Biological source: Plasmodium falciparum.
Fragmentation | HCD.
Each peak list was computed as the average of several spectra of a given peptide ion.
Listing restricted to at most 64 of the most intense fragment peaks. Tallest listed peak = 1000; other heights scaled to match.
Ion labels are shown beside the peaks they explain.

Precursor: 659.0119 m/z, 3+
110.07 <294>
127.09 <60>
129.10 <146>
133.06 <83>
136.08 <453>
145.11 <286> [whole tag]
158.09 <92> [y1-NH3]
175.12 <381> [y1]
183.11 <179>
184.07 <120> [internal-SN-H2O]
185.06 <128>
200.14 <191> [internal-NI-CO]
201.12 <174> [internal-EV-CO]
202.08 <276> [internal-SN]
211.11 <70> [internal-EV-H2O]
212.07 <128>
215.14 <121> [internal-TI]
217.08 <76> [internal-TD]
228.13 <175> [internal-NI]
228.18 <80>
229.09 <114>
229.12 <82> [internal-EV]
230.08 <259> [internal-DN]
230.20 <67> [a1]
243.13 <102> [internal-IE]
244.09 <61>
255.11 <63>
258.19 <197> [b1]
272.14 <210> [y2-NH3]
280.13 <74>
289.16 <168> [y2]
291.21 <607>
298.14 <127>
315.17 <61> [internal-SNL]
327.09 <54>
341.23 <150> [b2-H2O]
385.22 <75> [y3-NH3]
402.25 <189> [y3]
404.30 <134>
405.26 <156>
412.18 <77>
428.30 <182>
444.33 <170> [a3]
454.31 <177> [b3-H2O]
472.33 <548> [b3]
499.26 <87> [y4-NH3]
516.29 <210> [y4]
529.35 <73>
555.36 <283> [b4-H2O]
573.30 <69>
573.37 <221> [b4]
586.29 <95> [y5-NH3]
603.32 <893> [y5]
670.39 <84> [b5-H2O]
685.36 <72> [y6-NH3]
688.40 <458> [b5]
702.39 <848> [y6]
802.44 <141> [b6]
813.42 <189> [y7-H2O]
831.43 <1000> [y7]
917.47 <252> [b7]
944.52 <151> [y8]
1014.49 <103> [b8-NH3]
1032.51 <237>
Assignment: (+144.10)-LTITDNDNIEVSNLNR (0.99)
Modifications: an iTRAQ 4-plex tag on the N-terminus
Intensity explained: 73%
Backbone bonds with an ion: 14 of 15
Stretches of unproven order: T2-I3